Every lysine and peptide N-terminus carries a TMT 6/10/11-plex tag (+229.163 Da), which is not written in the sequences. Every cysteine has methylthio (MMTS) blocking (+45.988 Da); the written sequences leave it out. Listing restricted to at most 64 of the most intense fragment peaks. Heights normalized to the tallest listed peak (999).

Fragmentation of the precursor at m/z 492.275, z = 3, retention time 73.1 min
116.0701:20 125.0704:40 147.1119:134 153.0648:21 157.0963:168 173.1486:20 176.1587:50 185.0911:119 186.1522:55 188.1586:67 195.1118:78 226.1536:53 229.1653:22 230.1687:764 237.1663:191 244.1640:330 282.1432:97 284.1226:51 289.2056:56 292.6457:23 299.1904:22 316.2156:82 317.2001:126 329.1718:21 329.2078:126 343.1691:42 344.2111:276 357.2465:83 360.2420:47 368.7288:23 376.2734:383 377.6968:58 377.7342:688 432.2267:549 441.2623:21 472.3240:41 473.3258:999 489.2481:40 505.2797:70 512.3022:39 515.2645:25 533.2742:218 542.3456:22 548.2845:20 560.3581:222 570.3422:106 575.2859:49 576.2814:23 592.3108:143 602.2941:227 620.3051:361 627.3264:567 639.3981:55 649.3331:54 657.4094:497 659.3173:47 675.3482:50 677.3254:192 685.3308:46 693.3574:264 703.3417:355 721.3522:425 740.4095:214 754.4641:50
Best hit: SDTSTPPSPK
ID confidence: 0.99
Formula: C58[13C]8H109N13[15N]2O22
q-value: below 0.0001
Organism: Rattus norvegicus
Observed mass: 1473.803 Da
Residues whose order the peaks leave open: none
Fragment ions:
116.0701 20 ?
125.0704 40 ?
147.1119 134 ?
153.0648 21 ?
157.0963 168 int(PS-CO)
173.1486 20 ?
176.1587 50 ?
185.0911 119 int(PS)
186.1522 55 ?
188.1586 67 ?
195.1118 78 int(PP)
226.1536 53 ?
229.1653 22 ?
230.1687 764 tag ion
237.1663 191 y2²⁺
244.1640 330 ?
282.1432 97 int(PPS)
284.1226 51 ?
289.2056 56 a1
292.6457 23 ?
299.1904 22 ?
316.2156 82 ?
317.2001 126 b1
329.1718 21 ?
329.2078 126 y4²⁺
343.1691 42 ?
344.2111 276 ?
357.2465 83 ?
360.2420 47 ?
368.7288 23 y5-H2O²⁺
376.2734 383 y1
377.6968 58 ?
377.7342 688 y5²⁺
432.2267 549 b2
441.2623 21 ?
472.3240 41 ?
473.3258 999 y2
489.2481 40 ?
505.2797 70 a3
512.3022 39 ?
515.2645 25 b3-H2O
533.2742 218 b3
542.3456 22 y3-H2O
548.2845 20 ?
560.3581 222 y3
570.3422 106 ?
575.2859 49 ?
576.2814 23 ?
592.3108 143 a4
602.2941 227 b4-H2O
620.3051 361 b4
627.3264 567 ?
639.3981 55 y4-H2O
649.3331 54 ?
657.4094 497 y4
659.3173 47 ?
675.3482 50 ?
677.3254 192 ?
685.3308 46 ?
693.3574 264 a5
703.3417 355 b5-H2O
721.3522 425 b5
740.4095 214 ?
754.4641 50 y5

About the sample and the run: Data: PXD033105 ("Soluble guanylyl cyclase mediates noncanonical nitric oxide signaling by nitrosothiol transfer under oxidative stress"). Organisms in this study: Mus musculus and Rattus norvegicus. Protease: trypsin. Recorded on Q Exactive HF.